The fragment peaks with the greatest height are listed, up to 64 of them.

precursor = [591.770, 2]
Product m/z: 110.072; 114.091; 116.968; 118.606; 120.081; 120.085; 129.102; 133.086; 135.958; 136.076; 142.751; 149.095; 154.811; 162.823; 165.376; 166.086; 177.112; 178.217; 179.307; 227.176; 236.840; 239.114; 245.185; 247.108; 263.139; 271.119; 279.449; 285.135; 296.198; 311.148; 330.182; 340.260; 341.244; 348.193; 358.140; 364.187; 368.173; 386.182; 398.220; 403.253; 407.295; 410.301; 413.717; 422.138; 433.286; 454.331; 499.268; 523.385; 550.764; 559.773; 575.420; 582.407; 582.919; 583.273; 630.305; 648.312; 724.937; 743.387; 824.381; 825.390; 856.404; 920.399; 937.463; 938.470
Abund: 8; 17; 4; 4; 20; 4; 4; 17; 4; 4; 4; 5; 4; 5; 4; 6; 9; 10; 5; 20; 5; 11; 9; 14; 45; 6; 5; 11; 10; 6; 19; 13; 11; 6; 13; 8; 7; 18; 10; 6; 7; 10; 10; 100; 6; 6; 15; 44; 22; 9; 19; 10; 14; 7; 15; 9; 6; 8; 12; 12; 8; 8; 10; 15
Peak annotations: 166.086 is y1 +F, 263.139 is y2 +P, 364.187 is y3 +T, 648.312 is y5 +FH, 422.138 is b3 +(pyro)-QYM(ox), 920.399 is b7, 630.305 is y5-18, 743.387 is y6-18, 358.140 is b3-64, 856.404 is b7-64, 247.108 is a2, 559.773 is precursor-64^2, 368.173 is FHT-18 internal, 386.182 is FHT internal, 398.220 is IFH internal, 499.268 is IFHT internal, 110.072 is H immonium, 120.081 is F immonium, 136.076 is Y immonium
Ranked matches:
* (pyro)-QYM(ox)IFHTPF (0.99)
Modified residues: cyclisation to pyroglutamate on the N-terminus and oxidation on M3
Chemical formula: C58H75N11O14S
Calculated mass: 1181.5216 Da
Bonds covered: 5 of 8
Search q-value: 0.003
Neutral mass: 1181.525 Da
Order taken from the database: Q1-M3, F5-H6

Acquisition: The analysed material came from Homo sapiens. Enzyme field: none; sample not digested. The fragmentation method was HCD, and the measurements were made on Orbitrap Fusion Lumos.